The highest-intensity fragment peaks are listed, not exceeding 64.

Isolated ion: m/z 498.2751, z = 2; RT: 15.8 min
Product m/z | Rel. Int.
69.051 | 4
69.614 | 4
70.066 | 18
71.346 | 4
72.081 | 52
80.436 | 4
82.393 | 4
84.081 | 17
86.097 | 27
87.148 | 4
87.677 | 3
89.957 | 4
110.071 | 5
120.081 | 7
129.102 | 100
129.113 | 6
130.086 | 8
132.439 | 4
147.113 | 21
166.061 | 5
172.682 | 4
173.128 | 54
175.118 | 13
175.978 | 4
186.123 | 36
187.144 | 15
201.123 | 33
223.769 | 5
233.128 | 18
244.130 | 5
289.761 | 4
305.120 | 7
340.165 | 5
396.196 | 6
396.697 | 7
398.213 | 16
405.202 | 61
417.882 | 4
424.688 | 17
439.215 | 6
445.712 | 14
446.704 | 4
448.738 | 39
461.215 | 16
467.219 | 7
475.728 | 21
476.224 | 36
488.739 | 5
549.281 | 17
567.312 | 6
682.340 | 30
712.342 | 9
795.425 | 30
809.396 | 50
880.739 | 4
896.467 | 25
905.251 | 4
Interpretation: VTIDKYEK (near certain, 99%)
Explained intensity: 50% | Bonds covered: 6 of 7 | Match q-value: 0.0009 | Protein match: non-specific serine/threonine protein kinase (PSYICH_LOCUS4557, A0A9P0CR31) | Residues: 2317-2324 | Taxon: Psylliodes chrysocephalus | Order not shown by the fragments: Y6-E7
Annotated peaks: 72.081 [immonium V] | 84.081 [immonium K-17] | 86.097 [immonium L/I] | 129.102 [y1-18] | 130.086 [y1-17] | 147.113 [y1] | 173.128 [a2] | 201.123 [b2] | 398.213 [y6(2+)] | 439.215 [y3] | 448.738 [y7(2+)] | 567.312 [y4] | 682.340 [y5] | 795.425 [y6] | 896.467 [y7]

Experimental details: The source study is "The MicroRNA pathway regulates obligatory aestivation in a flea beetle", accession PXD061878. organism=Psylliodes chrysocephalus. Whole bodies of four females pooled, urea/thiourea extraction, chloroform/methanol precipitation, trypsin digestion in RapiGest, C18 StageTip cleanup; nano-LC reversed phase on Q Exactive HF, data-dependent top-10 HCD, label-free quantification in MaxQuant. Sample conditions: material: whole body, adult females (pool of 4). Proteins were subjected to digestion with trypsin. Ion dissociation was performed by HCD.